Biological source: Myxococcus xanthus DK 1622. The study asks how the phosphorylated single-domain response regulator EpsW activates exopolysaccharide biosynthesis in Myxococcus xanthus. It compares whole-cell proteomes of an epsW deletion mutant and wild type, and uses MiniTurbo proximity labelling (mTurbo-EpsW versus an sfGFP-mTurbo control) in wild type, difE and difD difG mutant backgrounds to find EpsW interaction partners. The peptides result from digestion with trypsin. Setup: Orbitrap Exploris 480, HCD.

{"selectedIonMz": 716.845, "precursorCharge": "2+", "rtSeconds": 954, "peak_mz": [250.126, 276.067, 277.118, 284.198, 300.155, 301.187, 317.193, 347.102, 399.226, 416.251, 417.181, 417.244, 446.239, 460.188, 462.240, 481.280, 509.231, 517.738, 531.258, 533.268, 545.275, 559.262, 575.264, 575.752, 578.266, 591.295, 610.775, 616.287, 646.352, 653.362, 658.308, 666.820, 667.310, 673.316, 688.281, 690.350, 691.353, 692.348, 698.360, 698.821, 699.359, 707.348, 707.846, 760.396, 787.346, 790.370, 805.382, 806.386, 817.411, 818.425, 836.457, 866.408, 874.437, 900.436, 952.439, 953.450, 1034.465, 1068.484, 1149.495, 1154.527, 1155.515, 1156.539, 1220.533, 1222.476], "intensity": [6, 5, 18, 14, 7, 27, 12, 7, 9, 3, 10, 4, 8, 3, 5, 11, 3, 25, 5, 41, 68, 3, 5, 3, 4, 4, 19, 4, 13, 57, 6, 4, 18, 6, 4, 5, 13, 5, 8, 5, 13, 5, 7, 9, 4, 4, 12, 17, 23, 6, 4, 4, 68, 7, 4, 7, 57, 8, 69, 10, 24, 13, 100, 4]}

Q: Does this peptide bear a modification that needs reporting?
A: Modified: yes (carbamidomethylation on C5).

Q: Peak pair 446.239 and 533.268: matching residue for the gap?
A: Gap: 87.029 | Match: serine (S) | Residue mass: 87.032

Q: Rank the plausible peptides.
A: VLADC[+57.0215]GGNISEAAR (almost certain)

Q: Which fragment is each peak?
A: 317.193 y3 | 446.239 y4 | 533.268 y5 | 646.352 y6 | 760.396 y7 | 817.411 y8 | 874.437 y9 | 1034.465 y10 | 517.738 y10++ | 1149.495 y11 | 1220.533 y12 | 610.775 y12++ | 667.310 y13++ | 284.198 b3 | 399.226 b4 | 559.262 b5 | 616.287 b6 | 787.346 b8 | 900.436 b9 | 509.231 y10-NH3++ | 658.308 y13-H2O++ | 531.258 a5 | 707.846 parent-H2O++ | 276.067 DC[+57.0215] internal | 300.155 LAD internal | 347.102 ADC[+57.0215] internal | 460.188 LADC[+57.0215] internal